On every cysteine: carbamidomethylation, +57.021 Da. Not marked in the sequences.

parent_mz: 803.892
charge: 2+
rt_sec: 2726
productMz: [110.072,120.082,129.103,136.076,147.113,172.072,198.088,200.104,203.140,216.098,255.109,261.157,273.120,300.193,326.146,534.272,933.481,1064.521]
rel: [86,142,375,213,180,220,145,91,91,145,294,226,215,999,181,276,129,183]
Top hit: GNTAAQMSQALCLNK 0.99
Molecular formula: C64H111N21O23S2
Cleavages seen: 7 of 14
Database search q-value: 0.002
Protein: Serpin B8 (SERPINB8, A0A3Q2LD63)
Residues: 89-103
Observed mass: 1605.769 Da
Order not fixed by the main ion series: G1-N2, A4-Q6, S8-L11, C12-L13
Labelled peaks:
y1-H2O: 129.103
y1: 147.113
b2: 172.072
internal NT-H2O: 198.088
internal AQ: 200.104
internal NT: 216.098
b3-H2O: 255.109
y2: 261.157
b3: 273.120
b4-H2O: 326.146
y4: 534.272
y8: 933.481
y9: 1064.521

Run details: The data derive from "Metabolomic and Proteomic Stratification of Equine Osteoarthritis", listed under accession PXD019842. This sample is of Equus caballus origin. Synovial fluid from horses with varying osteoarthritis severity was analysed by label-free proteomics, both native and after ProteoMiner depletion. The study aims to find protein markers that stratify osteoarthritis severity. Sample conditions: material: synovial fluid; extract: ProteoMiner depleted. The protein sample was treated with trypsin for digestion. The peptides were measured on Q Exactive.